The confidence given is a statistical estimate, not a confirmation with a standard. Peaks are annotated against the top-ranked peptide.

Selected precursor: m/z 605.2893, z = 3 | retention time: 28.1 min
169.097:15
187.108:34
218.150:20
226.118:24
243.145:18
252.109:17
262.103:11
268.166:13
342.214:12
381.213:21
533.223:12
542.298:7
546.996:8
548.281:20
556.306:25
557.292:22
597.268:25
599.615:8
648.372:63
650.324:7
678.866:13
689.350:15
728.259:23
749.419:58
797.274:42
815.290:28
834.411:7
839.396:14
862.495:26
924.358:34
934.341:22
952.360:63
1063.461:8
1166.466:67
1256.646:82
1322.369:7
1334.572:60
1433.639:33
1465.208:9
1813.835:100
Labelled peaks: y2 +AK (218.150), y3 +Y (381.213), y6 +PAV (648.372), y7 +T (749.419), y8 +L (862.495), b2 +HN (252.109), b6 (728.259), b7 +S (815.290), b9++ +HL (533.223), b12 +TPA (1334.572), b13 +V (1433.639), b7-H2O (797.274), b8-H2O (934.341), prec-NH3+++ (599.615), prec (1813.835), internal PA (169.097), internal PAV (268.166)
Peptide: HNNC(cam)MASHLTPAVYAK (confidence 99%)
Modifications: carbamidomethylation on C4
Theoretical neutral mass: 1812.8400 Da
Share of listed intensity explained: 51%
Bond coverage: 9 of 15
Stretches of unproven order: H1-N2, N3-A6, P11-A12, A15-K16

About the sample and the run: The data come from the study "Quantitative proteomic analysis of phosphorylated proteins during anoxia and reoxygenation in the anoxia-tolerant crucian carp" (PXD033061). Species of origin: Carassius carassius. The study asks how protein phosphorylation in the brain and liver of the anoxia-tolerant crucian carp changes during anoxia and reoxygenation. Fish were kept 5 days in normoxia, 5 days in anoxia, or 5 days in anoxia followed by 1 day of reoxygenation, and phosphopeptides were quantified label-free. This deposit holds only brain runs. Digestion: trypsin. Recorded on Q Exactive.